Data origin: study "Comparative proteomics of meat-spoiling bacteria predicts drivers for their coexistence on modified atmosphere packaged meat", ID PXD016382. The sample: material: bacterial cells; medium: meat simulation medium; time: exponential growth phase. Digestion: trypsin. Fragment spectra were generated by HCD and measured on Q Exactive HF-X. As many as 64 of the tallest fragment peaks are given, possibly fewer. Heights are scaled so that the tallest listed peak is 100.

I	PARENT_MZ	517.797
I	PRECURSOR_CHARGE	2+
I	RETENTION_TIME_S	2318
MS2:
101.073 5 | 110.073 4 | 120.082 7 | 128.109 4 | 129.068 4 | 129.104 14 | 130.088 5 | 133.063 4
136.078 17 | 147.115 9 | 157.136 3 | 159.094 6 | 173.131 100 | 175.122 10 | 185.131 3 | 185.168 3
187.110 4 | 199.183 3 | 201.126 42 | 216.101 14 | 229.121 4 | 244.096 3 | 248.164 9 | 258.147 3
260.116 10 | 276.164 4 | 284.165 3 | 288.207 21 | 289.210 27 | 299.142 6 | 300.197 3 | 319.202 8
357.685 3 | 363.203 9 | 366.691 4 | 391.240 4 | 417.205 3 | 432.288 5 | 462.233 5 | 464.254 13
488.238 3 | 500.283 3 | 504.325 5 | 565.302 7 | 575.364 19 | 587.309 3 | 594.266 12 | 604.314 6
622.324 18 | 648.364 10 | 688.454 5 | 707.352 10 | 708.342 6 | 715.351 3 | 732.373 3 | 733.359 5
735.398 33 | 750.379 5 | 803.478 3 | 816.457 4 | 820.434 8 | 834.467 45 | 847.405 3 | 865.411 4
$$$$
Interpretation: SIVSSELATK, probability 99%
PTMs: none | Monoisotopic mass: 1033.5655 Da | Explained intensity: 48% | Backbone bonds with an ion: 7 of 9 | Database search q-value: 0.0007
Fragment ions: 129.104 y1-H2O, 130.088 y1-NH3, 147.115 y1, 157.136 internal LA-CO, 173.131 a2, 185.131 internal LA, 187.110 internal VS, 201.126 b2, 248.164 y2, 300.197 b3, 319.202 y3, 417.205 internal SSEL, 432.288 y4, 648.364 y6, 735.398 y7, 816.457 y8-H2O, 834.467 y8